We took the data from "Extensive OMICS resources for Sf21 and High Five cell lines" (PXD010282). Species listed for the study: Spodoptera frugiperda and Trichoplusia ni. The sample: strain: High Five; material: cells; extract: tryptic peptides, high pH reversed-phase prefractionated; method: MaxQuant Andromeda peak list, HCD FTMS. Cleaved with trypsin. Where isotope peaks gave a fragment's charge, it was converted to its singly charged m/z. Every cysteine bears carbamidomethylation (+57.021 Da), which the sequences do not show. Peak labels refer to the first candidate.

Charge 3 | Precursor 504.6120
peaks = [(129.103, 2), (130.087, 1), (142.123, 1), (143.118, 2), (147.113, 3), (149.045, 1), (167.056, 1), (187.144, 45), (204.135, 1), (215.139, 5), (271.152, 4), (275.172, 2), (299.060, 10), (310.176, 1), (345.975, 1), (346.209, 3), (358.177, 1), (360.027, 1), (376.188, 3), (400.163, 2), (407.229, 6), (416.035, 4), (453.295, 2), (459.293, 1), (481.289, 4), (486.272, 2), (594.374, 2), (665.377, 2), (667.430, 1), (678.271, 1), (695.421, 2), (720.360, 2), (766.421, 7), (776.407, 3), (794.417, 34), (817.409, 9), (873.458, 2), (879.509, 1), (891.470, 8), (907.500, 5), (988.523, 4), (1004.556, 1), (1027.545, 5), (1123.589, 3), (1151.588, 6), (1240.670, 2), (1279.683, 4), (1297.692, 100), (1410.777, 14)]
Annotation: [(147.113, "y1"), (310.176, "y2"), (407.229, "y3"), (720.360, "y6"), (817.409, "y7"), (1027.545, "y9"), (1240.670, "y11"), (1297.692, "y12"), (1410.777, "y13"), (215.139, "b2"), (695.421, "b7"), (879.509, "b9"), (129.103, "y1-H2O"), (130.087, "y1-NH3"), (486.272, "y4-H2O"), (1279.683, "y12-H2O"), (187.144, "a2"), (667.430, "a7"), (271.152, "internal-GGR"), (358.177, "internal-PPY")]
ID: TLGGRPLPSEPPYK (0.99)
Modifications: none; Elemental formula: C69H110N18O20; Theoretical neutral mass: 1510.8144 Da; Mass error: -0.1 ppm; Protein match: Eukaryotic translation initiation factor 4H isoform X1 (LOC113502863, A0A7E5WJ90); Organism: Trichoplusia ni